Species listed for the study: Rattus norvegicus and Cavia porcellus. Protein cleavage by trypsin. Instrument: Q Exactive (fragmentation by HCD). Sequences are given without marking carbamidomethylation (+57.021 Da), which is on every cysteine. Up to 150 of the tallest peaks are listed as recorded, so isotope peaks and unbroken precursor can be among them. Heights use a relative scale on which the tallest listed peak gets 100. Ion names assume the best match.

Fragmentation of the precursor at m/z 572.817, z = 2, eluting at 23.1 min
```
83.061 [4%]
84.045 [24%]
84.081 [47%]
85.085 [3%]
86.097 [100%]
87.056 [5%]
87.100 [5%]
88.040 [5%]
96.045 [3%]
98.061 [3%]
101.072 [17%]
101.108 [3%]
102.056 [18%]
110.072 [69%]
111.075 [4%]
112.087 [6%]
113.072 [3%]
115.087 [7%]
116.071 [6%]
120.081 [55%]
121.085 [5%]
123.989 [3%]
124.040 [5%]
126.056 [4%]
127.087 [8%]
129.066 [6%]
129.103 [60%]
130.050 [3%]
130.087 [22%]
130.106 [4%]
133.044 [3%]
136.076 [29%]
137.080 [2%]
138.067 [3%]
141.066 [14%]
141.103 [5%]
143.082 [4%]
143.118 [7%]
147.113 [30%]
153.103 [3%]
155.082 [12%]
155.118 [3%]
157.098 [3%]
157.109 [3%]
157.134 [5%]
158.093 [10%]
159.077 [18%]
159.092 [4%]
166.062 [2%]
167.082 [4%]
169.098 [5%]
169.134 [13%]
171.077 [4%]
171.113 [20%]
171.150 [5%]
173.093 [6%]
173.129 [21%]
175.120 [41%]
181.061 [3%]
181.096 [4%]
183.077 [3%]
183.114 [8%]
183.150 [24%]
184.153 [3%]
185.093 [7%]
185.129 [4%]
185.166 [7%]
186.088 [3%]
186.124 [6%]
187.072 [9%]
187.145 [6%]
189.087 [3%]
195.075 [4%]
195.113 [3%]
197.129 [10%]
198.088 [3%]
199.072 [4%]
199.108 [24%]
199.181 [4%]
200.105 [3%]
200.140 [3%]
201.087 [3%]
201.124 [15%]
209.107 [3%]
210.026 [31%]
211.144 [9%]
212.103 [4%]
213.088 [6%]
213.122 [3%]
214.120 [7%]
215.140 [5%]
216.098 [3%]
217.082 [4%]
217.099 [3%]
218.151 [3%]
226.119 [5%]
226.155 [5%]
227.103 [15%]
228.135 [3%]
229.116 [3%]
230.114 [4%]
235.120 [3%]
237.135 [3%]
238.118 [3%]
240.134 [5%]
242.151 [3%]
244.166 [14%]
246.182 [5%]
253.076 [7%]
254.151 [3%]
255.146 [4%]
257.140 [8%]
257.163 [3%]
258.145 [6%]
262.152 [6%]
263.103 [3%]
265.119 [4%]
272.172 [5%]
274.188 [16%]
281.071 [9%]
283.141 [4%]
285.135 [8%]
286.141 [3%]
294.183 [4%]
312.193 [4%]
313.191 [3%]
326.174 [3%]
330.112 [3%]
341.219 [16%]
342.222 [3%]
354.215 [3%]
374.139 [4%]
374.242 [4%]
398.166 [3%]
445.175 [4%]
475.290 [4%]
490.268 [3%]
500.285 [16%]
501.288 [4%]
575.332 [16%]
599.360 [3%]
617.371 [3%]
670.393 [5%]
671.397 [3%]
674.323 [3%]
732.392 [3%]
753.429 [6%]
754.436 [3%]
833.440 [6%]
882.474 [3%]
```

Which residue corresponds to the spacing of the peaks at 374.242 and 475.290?
Spacing 101.048 -> threonine (T), residue mass 101.048.

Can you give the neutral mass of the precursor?
The m/z less the proton mass (1.00728), all multiplied by 2, is 1143.619 Da.

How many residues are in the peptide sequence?
12 amino acid residues.

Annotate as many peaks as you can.
y1 +K = 147.113; y2 +V = 246.182; y4 +GA = 374.242; y5 +T = 475.290; y8 +DAA = 732.392; y9 +T = 833.440; b2 +TP = 199.108; b3 +I = 312.193; y1-18 = 129.103; y1-17 = 130.087; b2-18 = 181.096; b3-18 = 294.183; a2 = 171.113; immonium K-17 = 84.081; immonium L/I = 86.097; immonium D = 88.040; immonium K = 101.108; immonium K-17 isotope = 85.085; immonium L/I isotope = 87.100; y1-18 isotope = 130.106

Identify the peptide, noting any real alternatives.
TPITDAATGAVK
Posterior probability: 99%
Competing matches: none